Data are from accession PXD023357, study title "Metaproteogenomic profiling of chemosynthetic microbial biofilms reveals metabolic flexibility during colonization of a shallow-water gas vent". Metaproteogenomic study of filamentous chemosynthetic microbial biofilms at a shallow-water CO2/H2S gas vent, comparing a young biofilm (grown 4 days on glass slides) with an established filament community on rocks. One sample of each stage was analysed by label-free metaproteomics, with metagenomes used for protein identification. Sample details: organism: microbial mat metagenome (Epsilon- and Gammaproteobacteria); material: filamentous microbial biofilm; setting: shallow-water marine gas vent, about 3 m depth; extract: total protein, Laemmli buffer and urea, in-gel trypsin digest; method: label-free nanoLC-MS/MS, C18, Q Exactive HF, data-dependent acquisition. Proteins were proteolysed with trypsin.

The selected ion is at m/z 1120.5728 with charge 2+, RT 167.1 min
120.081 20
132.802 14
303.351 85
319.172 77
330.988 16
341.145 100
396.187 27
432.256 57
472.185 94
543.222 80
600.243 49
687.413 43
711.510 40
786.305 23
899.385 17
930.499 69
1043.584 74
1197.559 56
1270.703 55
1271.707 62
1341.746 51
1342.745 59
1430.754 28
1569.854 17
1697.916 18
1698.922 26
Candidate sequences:
1. [Gln->pyro-Glu]-QTAGMAGADLANIINEAALLSGR | very strong, 99%
Modified residues: cyclisation to pyroglutamate on the N-terminus; Mass error: +1.9 ppm; Backbone bonds with an ion: 13 of 22; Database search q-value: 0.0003; Precursor neutral mass: 2239.131 Da; Stretches of unproven order: Q1-G4, N12-I13, N15-E16, A17-L19, S21-R23
Labelled peaks:
319.172 y3
341.145 b4
432.256 y4
472.185 b5
543.222 b6
600.243 b7
687.413 y7
786.305 b9
899.385 b10
930.499 y9
1043.584 y10
1197.559 b13
1270.703 y12
1271.707 y12+i
1341.746 y13
1342.745 y13+i
1569.854 y15
1697.916 y17
1698.922 y17+i